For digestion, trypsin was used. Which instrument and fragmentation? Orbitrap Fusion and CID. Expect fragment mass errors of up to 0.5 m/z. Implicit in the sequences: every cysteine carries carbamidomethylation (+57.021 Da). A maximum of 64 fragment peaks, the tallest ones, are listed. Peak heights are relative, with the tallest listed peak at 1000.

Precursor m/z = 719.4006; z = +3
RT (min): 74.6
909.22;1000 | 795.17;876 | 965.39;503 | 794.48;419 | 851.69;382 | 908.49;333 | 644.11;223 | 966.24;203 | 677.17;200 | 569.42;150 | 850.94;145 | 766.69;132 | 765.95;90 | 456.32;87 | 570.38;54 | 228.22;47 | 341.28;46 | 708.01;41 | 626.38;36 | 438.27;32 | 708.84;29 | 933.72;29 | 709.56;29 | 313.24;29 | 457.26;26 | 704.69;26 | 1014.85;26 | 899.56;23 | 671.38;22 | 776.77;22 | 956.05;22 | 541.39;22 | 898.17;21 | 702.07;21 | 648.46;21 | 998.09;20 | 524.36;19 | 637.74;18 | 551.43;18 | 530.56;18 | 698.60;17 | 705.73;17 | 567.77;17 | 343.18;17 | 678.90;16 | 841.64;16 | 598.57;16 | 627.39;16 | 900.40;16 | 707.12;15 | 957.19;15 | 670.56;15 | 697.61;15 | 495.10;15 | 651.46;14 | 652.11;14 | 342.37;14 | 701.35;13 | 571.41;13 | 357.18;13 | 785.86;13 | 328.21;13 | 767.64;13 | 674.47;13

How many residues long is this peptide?
The peptide is 21 residues long.

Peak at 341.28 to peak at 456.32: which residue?
The step is 115.04; aspartate (D) has residue mass 115.03 and matches it.

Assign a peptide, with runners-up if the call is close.
GAVIDLGNDIEAVLKASEVSR
P(correct): 99%

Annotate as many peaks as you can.
b3 (228.22); a4 (313.24); b4 (341.28); b5-H2O (438.27); b5 (456.32); b5+i (457.26); a6 (541.39); b6 (569.42); b6+i (570.38); b7 (626.38); b7+i (627.39); y18^3 (644.11); y6 (648.46); y19^3 (677.17); y14^2 (765.95); y15^2 (794.48); y16^2 (850.94); y17-H2O^2 (899.56); y17^2 (908.49); y18-H2O^2 (956.05); y18^2 (965.39); y19^2 (1014.85)

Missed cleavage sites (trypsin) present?
The number of missed sites is 1: after K15.